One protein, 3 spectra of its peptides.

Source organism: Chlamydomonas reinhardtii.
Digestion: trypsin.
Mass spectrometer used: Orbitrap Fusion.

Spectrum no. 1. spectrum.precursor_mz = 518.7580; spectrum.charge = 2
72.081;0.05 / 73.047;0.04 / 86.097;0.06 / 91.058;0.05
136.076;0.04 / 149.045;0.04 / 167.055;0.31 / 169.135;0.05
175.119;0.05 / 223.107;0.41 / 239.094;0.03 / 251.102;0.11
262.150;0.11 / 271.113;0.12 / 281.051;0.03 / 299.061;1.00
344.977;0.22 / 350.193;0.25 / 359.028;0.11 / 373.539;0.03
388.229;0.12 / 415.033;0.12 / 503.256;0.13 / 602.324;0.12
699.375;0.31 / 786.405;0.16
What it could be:
1. SYSPVDNVR 0.99
Peak identities:
| m/z | ion |
|---|---|
| 72.081 | imm(V) |
| 136.076 | imm(Y) |
| 175.119 | y1+ |
| 223.107 | a2+ |
| 251.102 | b2+ |
| 350.193 | y6++ |
| 388.229 | y3+ |
| 503.256 | y4+ |
| 602.324 | y5+ |
| 699.375 | y6+ |
| 786.405 | y7+ |

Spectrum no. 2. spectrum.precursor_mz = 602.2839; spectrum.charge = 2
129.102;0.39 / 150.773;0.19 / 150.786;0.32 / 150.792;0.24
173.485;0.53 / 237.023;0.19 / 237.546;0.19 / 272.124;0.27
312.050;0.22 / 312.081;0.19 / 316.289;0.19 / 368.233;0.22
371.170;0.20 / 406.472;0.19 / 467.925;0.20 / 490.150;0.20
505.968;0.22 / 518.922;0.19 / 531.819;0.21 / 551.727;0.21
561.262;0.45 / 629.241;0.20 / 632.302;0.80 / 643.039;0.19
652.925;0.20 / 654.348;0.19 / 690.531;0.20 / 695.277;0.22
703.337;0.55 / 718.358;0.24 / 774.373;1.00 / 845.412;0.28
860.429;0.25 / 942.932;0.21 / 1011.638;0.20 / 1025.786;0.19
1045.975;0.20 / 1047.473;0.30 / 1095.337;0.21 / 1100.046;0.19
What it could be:
1. GVDSAAAAAEADR 0.99
Peak identities:
| m/z | ion |
|---|---|
| 129.102 | a2+ |
| 272.124 | b3+ |
| 561.262 | y5+ |
| 632.302 | y6+ |
| 703.337 | y7+ |
| 774.373 | y8+ |
| 845.412 | y9+ |
| 1047.473 | y11+ |

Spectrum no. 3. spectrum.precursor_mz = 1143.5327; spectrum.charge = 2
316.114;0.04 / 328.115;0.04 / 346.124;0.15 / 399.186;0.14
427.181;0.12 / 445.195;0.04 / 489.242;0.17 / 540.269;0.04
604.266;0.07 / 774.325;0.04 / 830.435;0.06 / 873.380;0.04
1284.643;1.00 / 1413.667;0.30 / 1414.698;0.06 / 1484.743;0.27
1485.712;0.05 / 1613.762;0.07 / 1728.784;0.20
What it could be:
1. ETDVLDEAEPEEVLLDENAR 0.99
Peak identities:
| m/z | ion |
|---|---|
| 316.114 | int(DEA) |
| 328.115 | b3-H2O+ |
| 346.124 | b3+ |
| 427.181 | b4-H2O+ |
| 445.195 | b4+ |
| 489.242 | y4+ |
| 540.269 | b5-H2O+ |
| 604.266 | y5+ |
| 830.435 | y7+ |
| 873.380 | b8+ |
| 1284.643 | y11+ |
| 1413.667 | y12+ |
| 1613.762 | y14+ |
| 1728.784 | y15+ |

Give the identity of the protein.
Prolyl endopeptidase (CHLRE_17g697650v5, A0A2K3CNQ9).

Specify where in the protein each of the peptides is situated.
GVDSAAAAAEADR (88-100), ETDVLDEAEPEEVLLDENAR (216-235), SYSPVDNVR (725-733).

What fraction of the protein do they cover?
Of 839 residues, they cover 42 (5%).